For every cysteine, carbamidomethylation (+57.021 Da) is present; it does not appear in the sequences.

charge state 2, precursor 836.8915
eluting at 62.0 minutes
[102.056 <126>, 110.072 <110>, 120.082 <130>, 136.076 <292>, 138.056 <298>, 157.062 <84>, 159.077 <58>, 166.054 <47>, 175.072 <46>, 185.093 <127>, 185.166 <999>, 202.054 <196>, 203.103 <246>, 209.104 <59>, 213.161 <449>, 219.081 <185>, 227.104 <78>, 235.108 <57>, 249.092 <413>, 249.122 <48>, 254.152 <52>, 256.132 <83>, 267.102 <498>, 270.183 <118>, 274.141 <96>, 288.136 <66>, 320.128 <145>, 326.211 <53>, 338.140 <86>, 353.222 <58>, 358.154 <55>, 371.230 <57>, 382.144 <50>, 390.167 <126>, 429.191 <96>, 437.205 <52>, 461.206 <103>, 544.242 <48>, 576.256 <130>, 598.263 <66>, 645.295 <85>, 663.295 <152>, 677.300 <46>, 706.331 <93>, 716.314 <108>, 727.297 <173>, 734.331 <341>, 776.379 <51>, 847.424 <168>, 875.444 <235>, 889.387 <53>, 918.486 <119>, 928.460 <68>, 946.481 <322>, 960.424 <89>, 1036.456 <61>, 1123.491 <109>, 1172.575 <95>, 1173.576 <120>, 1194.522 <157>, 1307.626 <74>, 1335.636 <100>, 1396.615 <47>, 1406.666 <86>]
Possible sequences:
1) VLGTFGYHAPEYAM[+15.9949]T, very high
Mods: oxidation on M14
Formula: C77H109N17O23S
Calculated monoisotopic mass: 1671.7603 Da
Error: +4.9 ppm
Share of listed intensity explained: 67%
Backbone bonds with an ion: 8 of 14
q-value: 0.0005
Peptide ends: one end was not made by the enzyme
Order taken from the database: V1-L2, F5-H8, P10-E11, M14-T15
Peaks accounted for:
[102.056 <126> <y1-H2O>, 110.072 <110> <Imm-H>, 120.082 <130> <Imm-F>, 136.076 <292> <Imm-Y>, 138.056 <298> <unassigned>, 157.062 <84> <unassigned>, 159.077 <58> <GT internal>, 166.054 <47> <unassigned>, 175.072 <46> <unassigned>, 185.093 <127> <unassigned>, 185.166 <999> <a2>, 202.054 <196> <unassigned>, 203.103 <246> <y2-CH4SO>, 209.104 <59> <HA internal>, 213.161 <449> <b2>, 219.081 <185> <AM[+15.9949] internal>, 227.104 <78> <PE internal>, 235.108 <57> <YA internal>, 249.092 <413> <y2-H2O>, 249.122 <48> <TF internal>, 254.152 <52> <unassigned>, 256.132 <83> <unassigned>, 267.102 <498> <y2>, 270.183 <118> <b3>, 274.141 <96> <y3-CH4SO>, 288.136 <66> <unassigned>, 320.128 <145> <y3-H2O>, 326.211 <53> <unassigned>, 338.140 <86> <y3>, 353.222 <58> <b4-H2O>, 358.154 <55> <GYH internal>, 371.230 <57> <b4>, 382.144 <50> <YAM[+15.9949] internal>, 390.167 <126> <PEY internal>, 429.191 <96> <GYHA internal>, 437.205 <52> <y4-CH4SO>, 461.206 <103> <APEY internal>, 544.242 <48> <unassigned>, 576.256 <130> <unassigned>, 598.263 <66> <unassigned>, 645.295 <85> <unassigned>, 663.295 <152> <unassigned>, 677.300 <46> <unassigned>, 706.331 <93> <unassigned>, 716.314 <108> <unassigned>, 727.297 <173> <y6>, 734.331 <341> <unassigned>, 776.379 <51> <unassigned>, 847.424 <168> <unassigned>, 875.444 <235> <b8>, 889.387 <53> <unassigned>, 918.486 <119> <a9>, 928.460 <68> <unassigned>, 946.481 <322> <b9>, 960.424 <89> <unassigned>, 1036.456 <61> <unassigned>, 1123.491 <109> <unassigned>, 1172.575 <95> <b11>, 1173.576 <120> <b11 iso1>, 1194.522 <157> <unassigned>, 1307.626 <74> <unassigned>, 1335.636 <100> <b12>, 1396.615 <47> <y13-CH4SO>, 1406.666 <86> <b13>]

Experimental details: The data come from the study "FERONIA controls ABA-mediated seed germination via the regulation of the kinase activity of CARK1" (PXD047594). Sample species: Arabidopsis thaliana. Experimental condition: material: immunoprecipitated protein; extract: immunoprecipitation, tryptic digest. For digestion, trypsin was used. The fragmentation method was HCD, and the measurements were made on Q Exactive HF.